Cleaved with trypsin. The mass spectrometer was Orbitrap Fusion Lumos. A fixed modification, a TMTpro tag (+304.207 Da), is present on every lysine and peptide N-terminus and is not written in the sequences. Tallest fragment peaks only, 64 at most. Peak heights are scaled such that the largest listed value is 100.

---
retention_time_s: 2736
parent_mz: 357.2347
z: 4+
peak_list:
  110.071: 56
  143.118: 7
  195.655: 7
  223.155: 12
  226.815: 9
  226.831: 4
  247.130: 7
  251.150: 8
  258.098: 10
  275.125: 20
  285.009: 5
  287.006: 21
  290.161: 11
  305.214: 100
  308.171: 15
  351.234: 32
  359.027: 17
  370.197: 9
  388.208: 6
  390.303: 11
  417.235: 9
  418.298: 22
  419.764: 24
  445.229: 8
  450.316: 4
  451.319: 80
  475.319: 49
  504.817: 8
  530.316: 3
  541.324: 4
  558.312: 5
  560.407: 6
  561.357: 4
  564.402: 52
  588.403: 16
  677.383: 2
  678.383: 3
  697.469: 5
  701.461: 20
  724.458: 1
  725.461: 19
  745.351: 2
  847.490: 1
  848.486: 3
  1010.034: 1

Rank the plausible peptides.
1) LGIHHIK, 99%

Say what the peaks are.
110.071 imm(H), 223.155 IH-CO internal, 247.130 HH-CO internal, 251.150 IH internal, 275.125 HH internal, 305.214 intact tag, 308.171 GIH internal, 351.234 y_3^2+, 388.208 IHH internal, 390.303 a_1, 418.298 b_1, 419.764 y_4^2+, 445.229 GIHH internal, 451.319 y_1, 475.319 b_2, 504.817 y_6^2+, 560.407 a_3, 564.402 y_2, 588.403 b_3, 697.469 a_4, 701.461 y_3, 725.461 b_4

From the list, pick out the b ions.
b1, b2, b3 and b4.